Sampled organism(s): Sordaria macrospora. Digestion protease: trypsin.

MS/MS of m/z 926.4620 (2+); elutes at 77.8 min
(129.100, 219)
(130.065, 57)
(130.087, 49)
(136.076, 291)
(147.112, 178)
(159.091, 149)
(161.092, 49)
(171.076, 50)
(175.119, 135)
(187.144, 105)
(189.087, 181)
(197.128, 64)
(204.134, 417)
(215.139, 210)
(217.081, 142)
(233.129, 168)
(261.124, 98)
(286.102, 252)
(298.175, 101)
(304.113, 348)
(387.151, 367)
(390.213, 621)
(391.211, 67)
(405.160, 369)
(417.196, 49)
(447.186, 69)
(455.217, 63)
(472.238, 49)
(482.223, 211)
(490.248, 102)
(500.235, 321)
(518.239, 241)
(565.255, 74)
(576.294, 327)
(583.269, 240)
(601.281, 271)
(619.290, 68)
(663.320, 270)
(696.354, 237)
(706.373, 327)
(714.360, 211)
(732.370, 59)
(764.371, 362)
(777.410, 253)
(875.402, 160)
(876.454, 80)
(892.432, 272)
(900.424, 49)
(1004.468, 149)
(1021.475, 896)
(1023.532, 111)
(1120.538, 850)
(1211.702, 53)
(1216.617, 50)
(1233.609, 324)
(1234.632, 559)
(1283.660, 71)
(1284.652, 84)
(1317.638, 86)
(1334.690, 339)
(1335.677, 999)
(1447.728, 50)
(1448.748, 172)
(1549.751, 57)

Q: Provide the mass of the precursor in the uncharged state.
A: That works out to 1850.909 Da: (m/z − 1.00728) × 2.

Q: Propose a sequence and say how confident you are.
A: TSDTLTLVEQTSWWGK (almost certain, 99%)

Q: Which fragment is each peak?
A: y8 = 1021.475 | y9 = 1120.538 | y3 = 390.213 | y2 = 204.134 | b4 = 405.160 | b4-18 = 387.151 | y6 = 764.371 | b3 = 304.113 | y11 = 1334.690 | y4 = 576.294 | y10 = 1233.609 | b5-18 = 500.235 | y7 = 892.432 | b6-18 = 601.281 | y5 = 663.320 | b3-18 = 286.102 | b5 = 518.239 | b7-18 = 714.360 | internal TL = 215.139 | b2 = 189.087 | y1 = 147.112 | y7-17 = 875.402 | immonium W = 159.091 | internal DT = 217.081 | internal TL-28 = 187.144 | a5 = 490.248 | y11-17 = 1317.638 | b6 = 619.290 | internal TL-18 = 197.128 | b7 = 732.370 | y10-17 = 1216.617 | b2-18 = 171.076 | y1-17 = 130.087 | a2 = 161.092 | internal SDTL = 417.196